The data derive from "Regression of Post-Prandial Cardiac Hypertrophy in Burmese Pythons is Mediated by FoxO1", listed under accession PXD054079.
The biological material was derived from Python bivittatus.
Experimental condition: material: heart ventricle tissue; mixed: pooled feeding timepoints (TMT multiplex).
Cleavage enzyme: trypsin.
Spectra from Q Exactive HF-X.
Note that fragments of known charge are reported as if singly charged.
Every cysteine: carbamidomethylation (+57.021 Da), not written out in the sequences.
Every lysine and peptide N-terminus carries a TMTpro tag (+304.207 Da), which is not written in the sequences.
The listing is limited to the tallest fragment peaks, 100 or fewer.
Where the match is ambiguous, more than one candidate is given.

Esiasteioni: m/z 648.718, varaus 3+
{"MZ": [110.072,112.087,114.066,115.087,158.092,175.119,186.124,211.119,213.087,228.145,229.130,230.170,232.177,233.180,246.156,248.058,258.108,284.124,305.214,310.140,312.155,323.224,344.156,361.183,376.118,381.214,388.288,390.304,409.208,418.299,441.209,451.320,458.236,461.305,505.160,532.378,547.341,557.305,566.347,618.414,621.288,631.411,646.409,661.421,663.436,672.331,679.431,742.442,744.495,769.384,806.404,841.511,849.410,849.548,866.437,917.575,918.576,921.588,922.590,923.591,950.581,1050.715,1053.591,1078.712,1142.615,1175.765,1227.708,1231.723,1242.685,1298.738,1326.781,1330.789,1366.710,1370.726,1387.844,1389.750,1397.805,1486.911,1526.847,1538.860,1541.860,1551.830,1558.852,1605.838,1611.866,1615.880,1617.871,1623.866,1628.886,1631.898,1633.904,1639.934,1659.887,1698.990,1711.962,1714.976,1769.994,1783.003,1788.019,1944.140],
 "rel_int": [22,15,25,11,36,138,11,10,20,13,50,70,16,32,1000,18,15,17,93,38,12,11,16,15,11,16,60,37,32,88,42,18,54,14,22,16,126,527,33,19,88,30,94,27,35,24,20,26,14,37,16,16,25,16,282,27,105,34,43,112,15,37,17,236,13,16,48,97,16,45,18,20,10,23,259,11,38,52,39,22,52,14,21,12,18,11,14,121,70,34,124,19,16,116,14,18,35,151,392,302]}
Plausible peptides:
1. LEVKPPDVPDAR | 99%
Mods: only the fixed ones
Share of listed intensity explained: 64%
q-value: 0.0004
Source protein: Titin (TTN, A0A9F5I8Y1)
Protein's organism: Python bivittatus
Precursor neutral mass: 1943.132 Da
Peaks accounted for: [(175.119, "y1"), (246.156, "y2"), (361.183, "y3"), (458.236, "y4"), (557.305, "y5"), (672.331, "y6"), (769.384, "y7"), (866.437, "y8"), (1298.738, "y9"), (1397.805, "y10"), (1526.847, "y11"), (418.299, "b1"), (547.341, "b2"), (646.409, "b3"), (1078.712, "b4"), (1175.765, "b5"), (1387.844, "b7"), (1486.911, "b8"), (1698.990, "b10"), (158.092, "y1-NH3"), (228.145, "y2-H2O"), (229.130, "y2-NH3"), (344.156, "y3-NH3"), (441.209, "y4-NH3"), (849.410, "y8-NH3"), (390.304, "a1"), (618.414, "a3"), (1050.715, "a4"), (1944.140, "precursor"), (213.087, "int(PD)"), (284.124, "int(PDA)"), (310.140, "int(PPD)"), (312.155, "int(PDV)"), (409.208, "int(PPDV)"), (532.378, "int(VK)"), (621.288, "int(PPDVPD)"), (661.421, "int(EVK)"), (742.442, "int(KPPD)"), (112.087, "Imm-R-NH3"), (305.214, "tag ion")]